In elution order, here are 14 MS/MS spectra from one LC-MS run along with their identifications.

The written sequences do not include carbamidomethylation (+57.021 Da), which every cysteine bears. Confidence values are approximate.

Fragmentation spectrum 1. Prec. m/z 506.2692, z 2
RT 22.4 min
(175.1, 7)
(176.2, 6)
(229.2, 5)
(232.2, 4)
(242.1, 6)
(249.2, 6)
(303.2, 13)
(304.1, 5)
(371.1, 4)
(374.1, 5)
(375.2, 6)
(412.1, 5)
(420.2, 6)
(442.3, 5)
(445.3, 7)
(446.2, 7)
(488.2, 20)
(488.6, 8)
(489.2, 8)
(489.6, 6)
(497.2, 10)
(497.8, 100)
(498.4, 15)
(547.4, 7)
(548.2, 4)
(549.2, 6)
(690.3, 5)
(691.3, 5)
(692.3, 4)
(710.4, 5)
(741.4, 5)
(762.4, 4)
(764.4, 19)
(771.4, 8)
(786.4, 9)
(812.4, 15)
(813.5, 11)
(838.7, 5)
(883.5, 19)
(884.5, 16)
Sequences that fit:
#1 KAAQQYFR	near certain, 99%
Matched intensity: 16%
Cleavages seen: 5 of 7
Assigned peaks:
175.1 y1
442.3 y7(2+)
497.2 p-H2O(2+)
690.3 b6
741.4 y5
812.4 y6
883.5 y7

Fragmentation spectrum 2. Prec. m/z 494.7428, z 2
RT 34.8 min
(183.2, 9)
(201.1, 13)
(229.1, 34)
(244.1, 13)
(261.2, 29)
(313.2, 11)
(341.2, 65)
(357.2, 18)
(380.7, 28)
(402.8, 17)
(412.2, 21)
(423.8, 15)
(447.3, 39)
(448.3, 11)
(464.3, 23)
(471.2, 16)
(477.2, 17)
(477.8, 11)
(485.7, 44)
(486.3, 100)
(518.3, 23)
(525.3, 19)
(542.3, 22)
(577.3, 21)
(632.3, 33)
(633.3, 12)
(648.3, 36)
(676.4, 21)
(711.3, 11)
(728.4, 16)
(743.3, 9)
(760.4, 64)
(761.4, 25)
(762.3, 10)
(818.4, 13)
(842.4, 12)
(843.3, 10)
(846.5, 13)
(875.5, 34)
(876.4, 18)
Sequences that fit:
#1 IDQNAWNK	near certain, 99%
Matched intensity: 55%
Cleavages seen: 7 of 7
Assigned peaks:
201.1 a2
229.1 b2
244.1 y2-NH3
261.2 y2
357.2 b3
380.7 y6(2+)
447.3 y3
448.3 y3 isotope
471.2 b4
485.7 p-H2O(2+)
518.3 y4
542.3 b5
632.3 y5
633.3 y5 isotope
711.3 b6-NH3
728.4 b6
743.3 y6-NH3
760.4 y6
761.4 y6 isotope
842.4 b7
875.5 y7
876.4 y7 isotope

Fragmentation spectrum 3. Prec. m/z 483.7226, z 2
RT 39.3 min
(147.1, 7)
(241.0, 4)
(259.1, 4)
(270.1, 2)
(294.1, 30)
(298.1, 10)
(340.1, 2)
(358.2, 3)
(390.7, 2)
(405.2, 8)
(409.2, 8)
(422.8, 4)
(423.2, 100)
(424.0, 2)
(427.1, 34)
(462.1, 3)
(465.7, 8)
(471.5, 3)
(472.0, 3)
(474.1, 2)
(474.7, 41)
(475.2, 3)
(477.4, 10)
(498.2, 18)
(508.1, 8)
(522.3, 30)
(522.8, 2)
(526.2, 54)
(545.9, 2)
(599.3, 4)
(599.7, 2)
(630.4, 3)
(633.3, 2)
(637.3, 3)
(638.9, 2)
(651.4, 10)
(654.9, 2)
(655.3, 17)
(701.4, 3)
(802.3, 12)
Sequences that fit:
#1 EGEEVEFK	near certain, 99%
Matched intensity: 77%
Cleavages seen: 5 of 7
Assigned peaks:
147.1 y1
294.1 y2
298.1 b3-H2O
405.2 y3-H2O
423.2 y3
427.1 b4-H2O
474.7 p-H2O(2+)
522.3 y4
526.2 b5-H2O
633.3 y5-H2O
651.4 y5
655.3 b6-H2O
802.3 b7-H2O

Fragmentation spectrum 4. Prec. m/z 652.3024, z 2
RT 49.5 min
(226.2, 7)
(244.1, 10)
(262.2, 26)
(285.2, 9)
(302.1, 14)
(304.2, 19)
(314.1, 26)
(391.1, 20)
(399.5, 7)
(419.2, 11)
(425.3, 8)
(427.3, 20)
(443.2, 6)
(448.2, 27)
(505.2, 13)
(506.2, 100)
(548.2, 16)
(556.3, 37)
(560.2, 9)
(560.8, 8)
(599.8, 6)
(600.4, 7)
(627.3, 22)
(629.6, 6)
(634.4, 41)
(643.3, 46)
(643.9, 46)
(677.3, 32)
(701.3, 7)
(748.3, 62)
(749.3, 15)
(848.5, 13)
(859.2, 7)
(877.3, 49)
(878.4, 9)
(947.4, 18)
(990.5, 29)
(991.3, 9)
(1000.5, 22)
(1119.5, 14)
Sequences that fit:
#1 LAELEAEEDER	near certain, 99%
Matched intensity: 53%
Cleavages seen: 8 of 10
Assigned peaks:
304.2 y2
314.1 b3
399.5 a4
419.2 y3
427.3 b4
548.2 y4
556.3 b5
560.2 y9(2+)
627.3 b6
643.3 p-H2O(2+)
677.3 y5
748.3 y6
749.3 y6 isotope
859.2 y7-H2O
877.3 y7
878.4 y7 isotope
990.5 y8
1000.5 b9
1119.5 y9

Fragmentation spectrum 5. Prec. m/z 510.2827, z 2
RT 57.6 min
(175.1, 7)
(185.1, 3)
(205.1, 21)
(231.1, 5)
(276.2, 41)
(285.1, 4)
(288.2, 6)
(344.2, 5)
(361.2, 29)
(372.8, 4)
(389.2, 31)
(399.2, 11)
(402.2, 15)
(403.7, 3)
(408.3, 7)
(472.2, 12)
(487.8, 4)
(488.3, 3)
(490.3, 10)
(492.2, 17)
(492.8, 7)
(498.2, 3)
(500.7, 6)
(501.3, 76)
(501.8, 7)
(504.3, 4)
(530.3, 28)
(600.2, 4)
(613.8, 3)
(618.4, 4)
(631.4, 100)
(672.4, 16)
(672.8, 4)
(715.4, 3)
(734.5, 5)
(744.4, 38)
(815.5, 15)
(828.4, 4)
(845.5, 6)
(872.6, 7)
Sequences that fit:
#1 FGALTQNIR	near certain, 99%
Matched intensity: 82%
Cleavages seen: 8 of 8
Assigned peaks:
175.1 y1
205.1 b2
276.2 b3
288.2 y2
361.2 a4
372.8 y6(2+)
389.2 b4
399.2 y7-H2O(2+)
402.2 y3
408.3 y7(2+)
472.2 b5-H2O
490.3 b5
501.3 p-H2O(2+)
530.3 y4
618.4 b6
631.4 y5
715.4 b7-NH3
744.4 y6
815.5 y7
828.4 b8-NH3
845.5 b8
872.6 y8

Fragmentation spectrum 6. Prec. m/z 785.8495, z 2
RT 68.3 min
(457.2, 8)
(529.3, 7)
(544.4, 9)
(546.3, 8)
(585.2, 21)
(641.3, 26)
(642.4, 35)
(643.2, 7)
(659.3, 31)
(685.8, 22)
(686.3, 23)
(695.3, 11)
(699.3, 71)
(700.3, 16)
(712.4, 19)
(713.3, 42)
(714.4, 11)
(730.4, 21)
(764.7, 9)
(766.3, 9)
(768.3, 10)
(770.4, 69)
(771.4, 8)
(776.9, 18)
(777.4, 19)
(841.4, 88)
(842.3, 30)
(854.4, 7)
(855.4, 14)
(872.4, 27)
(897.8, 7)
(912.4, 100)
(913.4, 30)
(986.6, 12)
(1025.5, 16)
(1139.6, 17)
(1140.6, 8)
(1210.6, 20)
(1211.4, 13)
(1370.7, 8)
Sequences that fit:
#1 SLCANLAAANCYDK	near certain, 99%
Matched intensity: 89%
Cleavages seen: 9 of 13
Assigned peaks:
529.3 b5-NH3
546.3 b5
585.2 y4
641.3 b6-H2O
642.4 b6-NH3
643.2 b6-NH3 isotope
659.3 b6
685.8 y12(2+)
699.3 y5
700.3 y5 isotope
712.4 b7-H2O
713.3 b7-NH3
714.4 b7-NH3 isotope
730.4 b7
770.4 y6
771.4 y6 isotope
776.9 p-H2O(2+)
841.4 y7
842.3 y7 isotope
854.4 b9-H2O
855.4 b9-NH3
872.4 b9
912.4 y8
913.4 y8 isotope
986.6 b10
1025.5 y9
1139.6 y10
1140.6 y10 isotope
1210.6 y11
1211.4 y11 isotope
1370.7 y12

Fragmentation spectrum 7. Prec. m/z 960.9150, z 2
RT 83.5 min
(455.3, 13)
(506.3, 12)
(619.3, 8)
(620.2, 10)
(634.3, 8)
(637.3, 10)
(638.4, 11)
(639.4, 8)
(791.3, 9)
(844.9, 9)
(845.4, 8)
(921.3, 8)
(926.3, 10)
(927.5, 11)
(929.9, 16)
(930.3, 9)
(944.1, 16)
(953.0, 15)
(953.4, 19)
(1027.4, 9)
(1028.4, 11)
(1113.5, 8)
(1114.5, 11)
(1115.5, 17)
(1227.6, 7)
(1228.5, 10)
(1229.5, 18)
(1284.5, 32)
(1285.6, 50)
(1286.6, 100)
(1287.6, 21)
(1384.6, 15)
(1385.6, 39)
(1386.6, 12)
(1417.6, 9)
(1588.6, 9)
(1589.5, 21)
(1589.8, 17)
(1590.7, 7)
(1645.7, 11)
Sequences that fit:
#1 M[Oxidation]SVGFVGNSTCMQEVMK	very likely, 90%
Matched intensity: 15%
Cleavages seen: 5 of 16
Assigned peaks:
506.3 y4
619.3 b6-H2O
634.3 y5
637.3 b6
791.3 b8-NH3
1113.5 y9
1227.6 y10
1284.5 y11

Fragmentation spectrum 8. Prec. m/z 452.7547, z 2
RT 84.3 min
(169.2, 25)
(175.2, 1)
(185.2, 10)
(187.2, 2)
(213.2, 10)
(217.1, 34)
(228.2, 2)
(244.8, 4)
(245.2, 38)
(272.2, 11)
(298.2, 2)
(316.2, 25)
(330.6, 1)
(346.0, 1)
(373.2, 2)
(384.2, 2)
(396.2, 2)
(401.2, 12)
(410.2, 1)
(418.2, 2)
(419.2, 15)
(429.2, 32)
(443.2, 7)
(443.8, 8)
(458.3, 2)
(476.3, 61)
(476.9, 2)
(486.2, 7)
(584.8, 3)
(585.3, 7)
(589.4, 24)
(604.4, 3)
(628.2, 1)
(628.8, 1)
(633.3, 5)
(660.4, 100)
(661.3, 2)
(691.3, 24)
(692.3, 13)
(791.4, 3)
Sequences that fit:
#1 LMALGFPR	near certain, 99%
Matched intensity: 74%
Cleavages seen: 6 of 7
Assigned peaks:
217.1 a2
245.2 b2
272.2 y2
316.2 b3
401.2 y3-H2O or a4
419.2 y3
429.2 b4
443.8 p-H2O(2+)
476.3 y4
486.2 b5
589.4 y5
633.3 b6
660.4 y6
661.3 y6 isotope
791.4 y7

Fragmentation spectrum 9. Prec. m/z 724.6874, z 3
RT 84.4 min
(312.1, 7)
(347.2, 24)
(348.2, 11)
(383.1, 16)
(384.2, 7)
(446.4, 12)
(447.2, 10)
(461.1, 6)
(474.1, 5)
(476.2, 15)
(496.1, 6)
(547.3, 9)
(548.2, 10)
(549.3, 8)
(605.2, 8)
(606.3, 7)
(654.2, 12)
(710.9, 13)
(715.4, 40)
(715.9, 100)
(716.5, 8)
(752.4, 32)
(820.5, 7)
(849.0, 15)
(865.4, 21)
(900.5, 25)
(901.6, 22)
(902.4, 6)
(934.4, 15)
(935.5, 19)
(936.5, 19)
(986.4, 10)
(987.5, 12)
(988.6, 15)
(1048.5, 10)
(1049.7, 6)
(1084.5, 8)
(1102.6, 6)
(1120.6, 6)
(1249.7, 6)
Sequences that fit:
#1 LSAEHQVLSADGVIFEGDER	very likely, 90%
Matched intensity: 22%
Cleavages seen: 4 of 19
Assigned peaks:
383.1 b4-H2O or b7(2+)
476.2 y4
654.2 b13(2+)
710.9 b14(2+)
752.4 y6
849.0 b16(2+)
865.4 y7
986.4 y18(2+)

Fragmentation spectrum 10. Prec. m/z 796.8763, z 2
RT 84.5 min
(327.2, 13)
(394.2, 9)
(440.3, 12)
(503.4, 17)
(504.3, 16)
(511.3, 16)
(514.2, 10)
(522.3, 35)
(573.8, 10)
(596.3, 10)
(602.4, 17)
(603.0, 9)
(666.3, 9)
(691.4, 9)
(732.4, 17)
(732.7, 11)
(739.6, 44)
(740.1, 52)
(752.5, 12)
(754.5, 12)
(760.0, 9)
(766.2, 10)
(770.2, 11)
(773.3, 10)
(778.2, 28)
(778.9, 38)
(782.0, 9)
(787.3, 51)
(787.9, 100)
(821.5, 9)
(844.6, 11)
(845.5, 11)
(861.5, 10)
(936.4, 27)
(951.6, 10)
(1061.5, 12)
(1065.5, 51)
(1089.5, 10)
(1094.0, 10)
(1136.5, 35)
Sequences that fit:
#1 QQSLAEDDAIEAFR	very likely, 90%
Matched intensity: 37%
Cleavages seen: 5 of 13
Assigned peaks:
327.2 b3-NH3
440.3 b4-NH3
511.3 b5-NH3
522.3 y4
787.9 p-H2O(2+)
821.5 y7
936.4 y8
1065.5 y9
1136.5 y10

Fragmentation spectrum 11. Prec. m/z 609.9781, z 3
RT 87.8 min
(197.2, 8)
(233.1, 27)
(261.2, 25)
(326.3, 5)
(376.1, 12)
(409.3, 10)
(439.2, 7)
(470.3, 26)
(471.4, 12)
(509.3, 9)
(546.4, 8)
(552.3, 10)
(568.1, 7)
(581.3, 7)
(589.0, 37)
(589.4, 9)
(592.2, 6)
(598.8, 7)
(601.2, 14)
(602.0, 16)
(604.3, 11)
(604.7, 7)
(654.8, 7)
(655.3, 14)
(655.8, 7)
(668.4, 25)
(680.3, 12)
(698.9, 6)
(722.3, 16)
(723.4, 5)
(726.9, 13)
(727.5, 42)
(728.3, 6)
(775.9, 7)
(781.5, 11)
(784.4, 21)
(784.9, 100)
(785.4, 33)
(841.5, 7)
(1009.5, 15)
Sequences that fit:
#1 M[Oxidation]LDGSPQTFLHDPILK	near certain, 99%
Matched intensity: 28%
Cleavages seen: 6 of 15
Assigned peaks:
233.1 a2
261.2 b2
376.1 b3
470.3 y4
604.3 p-H2O(3+)
655.3 y11(2+)
698.9 y12(2+)
722.3 y6
723.4 y6 isotope
726.9 y13(2+)
784.4 y14(2+)

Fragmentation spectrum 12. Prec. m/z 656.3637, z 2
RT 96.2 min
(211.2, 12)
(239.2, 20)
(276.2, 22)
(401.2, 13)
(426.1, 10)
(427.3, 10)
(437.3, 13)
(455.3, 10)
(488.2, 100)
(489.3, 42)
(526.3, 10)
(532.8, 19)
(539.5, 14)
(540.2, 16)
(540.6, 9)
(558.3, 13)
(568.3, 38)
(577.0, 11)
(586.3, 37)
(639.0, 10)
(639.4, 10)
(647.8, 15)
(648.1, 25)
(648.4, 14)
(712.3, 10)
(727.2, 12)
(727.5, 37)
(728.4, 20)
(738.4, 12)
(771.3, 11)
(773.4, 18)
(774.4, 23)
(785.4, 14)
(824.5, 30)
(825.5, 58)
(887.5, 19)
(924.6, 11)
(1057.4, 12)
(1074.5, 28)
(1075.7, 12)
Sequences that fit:
#1 AALGLLDGLPDTR	very likely, 90%
Matched intensity: 27%
Cleavages seen: 3 of 12
Assigned peaks:
276.2 y2
488.2 y4
489.3 y4 isotope
539.5 b6
773.4 y7
824.5 b9

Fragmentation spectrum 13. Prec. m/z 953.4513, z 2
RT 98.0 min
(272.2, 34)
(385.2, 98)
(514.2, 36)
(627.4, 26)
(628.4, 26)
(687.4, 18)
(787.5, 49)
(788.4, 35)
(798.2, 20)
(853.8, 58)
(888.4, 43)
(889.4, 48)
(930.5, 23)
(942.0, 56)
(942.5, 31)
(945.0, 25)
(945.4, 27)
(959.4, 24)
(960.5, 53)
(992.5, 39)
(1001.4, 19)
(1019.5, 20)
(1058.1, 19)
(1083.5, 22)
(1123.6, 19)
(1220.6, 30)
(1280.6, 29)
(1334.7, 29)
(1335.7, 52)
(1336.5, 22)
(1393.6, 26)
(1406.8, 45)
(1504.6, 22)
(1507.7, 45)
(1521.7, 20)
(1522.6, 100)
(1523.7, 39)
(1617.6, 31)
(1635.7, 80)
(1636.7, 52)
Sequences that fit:
#1 SAGALTADEMATCLELPR	near certain, 99%
Matched intensity: 28%
Cleavages seen: 9 of 17
Assigned peaks:
272.2 y2
385.2 y3
514.2 y4
627.4 y5
687.4 b8
787.5 y6
798.2 b9-H2O
888.4 y7
945.4 p-NH3(2+)
959.4 y8
1334.7 y11
1521.7 b15

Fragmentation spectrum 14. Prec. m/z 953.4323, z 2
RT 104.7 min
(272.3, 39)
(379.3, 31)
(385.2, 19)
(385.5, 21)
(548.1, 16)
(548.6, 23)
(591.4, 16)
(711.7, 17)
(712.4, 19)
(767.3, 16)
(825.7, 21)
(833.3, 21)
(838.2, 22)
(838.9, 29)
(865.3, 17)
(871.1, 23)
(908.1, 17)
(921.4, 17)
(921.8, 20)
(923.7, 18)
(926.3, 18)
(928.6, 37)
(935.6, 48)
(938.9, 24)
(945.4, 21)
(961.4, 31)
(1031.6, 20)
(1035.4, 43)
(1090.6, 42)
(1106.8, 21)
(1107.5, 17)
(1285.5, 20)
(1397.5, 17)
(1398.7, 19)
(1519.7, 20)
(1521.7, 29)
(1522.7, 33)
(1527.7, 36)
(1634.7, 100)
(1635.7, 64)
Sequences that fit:
#1 DVFFYQADDEQYIPR	very likely, 90%
Matched intensity: 41%
Cleavages seen: 6 of 14
Assigned peaks:
272.3 y2
385.5 y3
548.6 y4
945.4 p-NH3(2+)
1035.4 y8
1106.8 y9
1397.5 y11
1521.7 b12
1522.7 b12 isotope
1527.7 y12-NH3
1634.7 b13
1635.7 b13 isotope

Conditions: Sample species: Prymnesium parvum. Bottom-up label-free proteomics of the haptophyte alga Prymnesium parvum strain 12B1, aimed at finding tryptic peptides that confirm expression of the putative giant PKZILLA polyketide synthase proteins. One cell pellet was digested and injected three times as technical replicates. Sample details: strain: 12B1; material: lyophilized cell pellet; extract: tryptic peptides (urea/SDS lysate). Proteolysis: trypsin. Instrument: Orbitrap Fusion (fragmentation by CID). Expect fragment mass errors of up to 0.5 m/z.